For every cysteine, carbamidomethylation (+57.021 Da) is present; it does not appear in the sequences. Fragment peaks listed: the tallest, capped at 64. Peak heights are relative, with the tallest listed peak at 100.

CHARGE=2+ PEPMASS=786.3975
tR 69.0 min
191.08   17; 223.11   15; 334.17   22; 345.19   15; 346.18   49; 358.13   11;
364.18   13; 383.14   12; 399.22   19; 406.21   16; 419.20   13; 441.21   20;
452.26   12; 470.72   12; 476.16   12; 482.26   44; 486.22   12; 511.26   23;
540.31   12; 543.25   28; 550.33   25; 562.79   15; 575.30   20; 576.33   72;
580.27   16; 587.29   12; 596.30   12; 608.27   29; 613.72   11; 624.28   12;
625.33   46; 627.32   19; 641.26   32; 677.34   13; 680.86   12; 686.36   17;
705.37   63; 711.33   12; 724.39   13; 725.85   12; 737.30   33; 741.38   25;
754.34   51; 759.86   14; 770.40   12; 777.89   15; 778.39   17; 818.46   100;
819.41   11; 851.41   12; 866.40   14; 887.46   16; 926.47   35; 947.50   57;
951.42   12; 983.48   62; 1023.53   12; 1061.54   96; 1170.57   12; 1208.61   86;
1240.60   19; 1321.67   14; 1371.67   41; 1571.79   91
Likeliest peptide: LSYFNELETINTK - 99%
Modifications: none
Molecular formula: C71H110N16O24
Theoretical neutral mass: 1570.7879 Da
Precursor mass error: -4.7 ppm
Taxon: Bos taurus
Precursor neutral mass: 1570.780 Da
What each peak is:
y7: 818.46
y9: 1061.54
parent: 1571.79
y10: 1208.61
y5: 576.33
y6: 705.37
y8: 947.50
b6: 754.34
b3-H2O: 346.18
y11: 1371.67
b6-NH3: 737.30
b5-NH3: 608.27
b3: 364.18
y10-NH3++: 596.30

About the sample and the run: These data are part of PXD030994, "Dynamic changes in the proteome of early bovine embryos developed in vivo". Sample source (organism): Bos taurus. Experimental condition: strain: Holstein (donor dams); material: pooled embryos; setting: developed in vivo; time: blastocyst. Enzyme used for proteolysis: trypsin. These spectra were measured on timsTOF Pro.